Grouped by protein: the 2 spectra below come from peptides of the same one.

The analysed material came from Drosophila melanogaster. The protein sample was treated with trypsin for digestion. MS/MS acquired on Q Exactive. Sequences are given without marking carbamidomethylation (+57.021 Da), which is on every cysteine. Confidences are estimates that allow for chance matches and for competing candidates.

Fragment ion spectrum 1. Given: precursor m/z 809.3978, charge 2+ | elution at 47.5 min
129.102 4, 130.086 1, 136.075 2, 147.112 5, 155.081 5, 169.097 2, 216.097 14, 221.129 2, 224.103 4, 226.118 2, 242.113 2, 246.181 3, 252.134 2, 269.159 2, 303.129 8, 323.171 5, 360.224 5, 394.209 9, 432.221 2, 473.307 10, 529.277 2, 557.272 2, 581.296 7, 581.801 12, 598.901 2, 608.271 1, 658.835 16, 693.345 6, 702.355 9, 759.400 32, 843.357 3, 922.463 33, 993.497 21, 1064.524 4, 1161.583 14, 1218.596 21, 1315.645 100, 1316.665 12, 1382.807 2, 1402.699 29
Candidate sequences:
- TNSPGPAAYGGGDINVK (very high, 99%)
Peak annotations: y1-H2O 129.102; y1-NH3 130.086; imm. Y 136.075; y1 147.112; PG internal 155.081; PA internal 169.097; b2 216.097; SPG-H2O internal 224.103; GPA internal 226.118; SPG internal 242.113; y2 246.181; PGP internal 252.134; b3 303.129; PGPA internal 323.171; y3 360.224; PGPAA internal 394.209; y4 473.307; PGPAAY internal 557.272; y12(2+) 581.296; b7-NH3 608.271; y15-NH3(2+) 693.345; y8 759.400; y9 922.463; y10 993.497; y11 1064.524; y12 1161.583; y13 1218.596; y14 1315.645; y15 1402.699

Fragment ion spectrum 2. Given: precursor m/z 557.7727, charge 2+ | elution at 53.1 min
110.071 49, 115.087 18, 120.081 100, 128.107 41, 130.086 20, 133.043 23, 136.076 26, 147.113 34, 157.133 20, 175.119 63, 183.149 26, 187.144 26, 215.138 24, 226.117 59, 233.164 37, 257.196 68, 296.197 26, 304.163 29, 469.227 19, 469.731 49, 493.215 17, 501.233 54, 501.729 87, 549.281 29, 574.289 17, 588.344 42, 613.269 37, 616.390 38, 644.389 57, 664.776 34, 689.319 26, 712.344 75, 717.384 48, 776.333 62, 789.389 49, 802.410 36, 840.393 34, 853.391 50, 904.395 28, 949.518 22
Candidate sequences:
- LPQYSFGM(ox)R (very high, 99%)
Peak annotations: imm. F 120.081; imm. Y 136.076; y1 175.119; a2 183.149; y8-CH4SO(2+) 469.227; y8(2+) 501.233; y5 613.269; y6-CH4SO 712.344; y6 776.333; y7-CH4SO 840.393; y7 904.395

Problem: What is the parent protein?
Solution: AT18965p (bs30h03.y1, Q9VCJ6).

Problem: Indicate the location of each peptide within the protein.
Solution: LPQYSFGMR (31-39), TNSPGPAAYGGGDINVK (152-168).

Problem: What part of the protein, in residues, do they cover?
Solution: Sequence coverage is 11% (26 of 229 residues).